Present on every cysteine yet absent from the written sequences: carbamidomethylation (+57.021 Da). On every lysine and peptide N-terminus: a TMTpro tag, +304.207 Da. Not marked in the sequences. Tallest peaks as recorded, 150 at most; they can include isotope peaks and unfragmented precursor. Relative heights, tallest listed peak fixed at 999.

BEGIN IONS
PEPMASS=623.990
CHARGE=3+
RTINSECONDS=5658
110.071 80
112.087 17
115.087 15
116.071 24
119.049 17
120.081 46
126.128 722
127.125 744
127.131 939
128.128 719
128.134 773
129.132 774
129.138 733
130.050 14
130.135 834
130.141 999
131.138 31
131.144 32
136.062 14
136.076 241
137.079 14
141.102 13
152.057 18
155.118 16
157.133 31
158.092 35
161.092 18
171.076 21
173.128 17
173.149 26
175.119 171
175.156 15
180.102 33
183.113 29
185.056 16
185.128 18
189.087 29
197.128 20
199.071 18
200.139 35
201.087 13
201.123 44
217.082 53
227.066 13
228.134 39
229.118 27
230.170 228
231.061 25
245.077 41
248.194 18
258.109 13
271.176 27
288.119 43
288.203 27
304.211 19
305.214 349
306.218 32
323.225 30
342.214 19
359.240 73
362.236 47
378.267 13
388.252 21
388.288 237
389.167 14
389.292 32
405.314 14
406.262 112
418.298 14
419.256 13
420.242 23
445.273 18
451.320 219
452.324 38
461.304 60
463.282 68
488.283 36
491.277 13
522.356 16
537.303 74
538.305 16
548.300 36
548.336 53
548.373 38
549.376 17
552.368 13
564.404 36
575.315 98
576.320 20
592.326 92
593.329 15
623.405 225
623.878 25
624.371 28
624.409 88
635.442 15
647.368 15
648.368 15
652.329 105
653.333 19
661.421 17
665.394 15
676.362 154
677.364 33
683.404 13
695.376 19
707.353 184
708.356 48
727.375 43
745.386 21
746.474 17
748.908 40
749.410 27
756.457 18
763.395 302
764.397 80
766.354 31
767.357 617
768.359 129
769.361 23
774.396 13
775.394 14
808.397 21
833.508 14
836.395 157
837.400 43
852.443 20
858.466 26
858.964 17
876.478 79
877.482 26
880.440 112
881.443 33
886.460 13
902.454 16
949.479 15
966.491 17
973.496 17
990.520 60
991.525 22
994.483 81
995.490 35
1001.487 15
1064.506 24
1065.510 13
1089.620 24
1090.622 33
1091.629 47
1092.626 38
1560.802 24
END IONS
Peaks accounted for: 175.119 [y1]; 288.203 [y2]; 359.240 [y3]; 488.283 [y4]; 575.315 [y5]; 676.362 [y6]; 763.395 [y7]; 876.478 [y8]; 990.520 [y9]; 406.262 [b1]; 537.303 [b2]; 652.329 [b3]; 767.357 [b4]; 880.440 [b5]; 994.483 [b6]; 158.092 [y1-17]; 271.176 [y2-17]; 342.214 [y3-17]; 745.386 [y7-18]; 858.466 [y8-18]; 973.496 [y9-17]; 378.267 [a1]; 852.443 [a5]; 966.491 [a6]; 288.119 [int(SEA)]; 389.167 [int(TSEA)]; 112.087 [immonium R-17]; 305.214 [tag ion]; 126.128 [reporter ion]; 127.125 [reporter ion]; 127.131 [reporter ion]; 128.128 [reporter ion]; 128.134 [reporter ion]; 129.132 [reporter ion]; 129.138 [reporter ion]; 130.135 [reporter ion]; 130.141 [reporter ion]; 131.138 [reporter ion]; 131.144 [reporter ion]; 306.218 [tag ion+i]; 538.305 [b2+i]; 576.320 [y5+i]; 653.333 [b3+i]; 677.364 [y6+i]; 764.397 [y7+i]; 768.359 [b4+i]; 769.361 [b4+2i]; 877.482 [y8+i]; 881.443 [b5+i]; 991.525 [y9+i]; 995.490 [b6+i]
Candidate: TMDDLNLSTSEALR, 99%
Modified residues: only the fixed ones
Calculated monoisotopic mass: 1868.9474 Da
Share of listed intensity explained: 73%
Cleavages seen: 13 of 13
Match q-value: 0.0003
Protein match: Diacylglycerol kinase alpha (DGKA, P23743)
Position in protein: 354-367
Taxon: Homo sapiens
Precursor neutral mass: 1868.948 Da
Residues the ladder does not order: none

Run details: The sample was obtained from Homo sapiens. The enzyme used for digestion was trypsin. The instrument was Orbitrap Exploris 480, and the fragmentation method was HCD.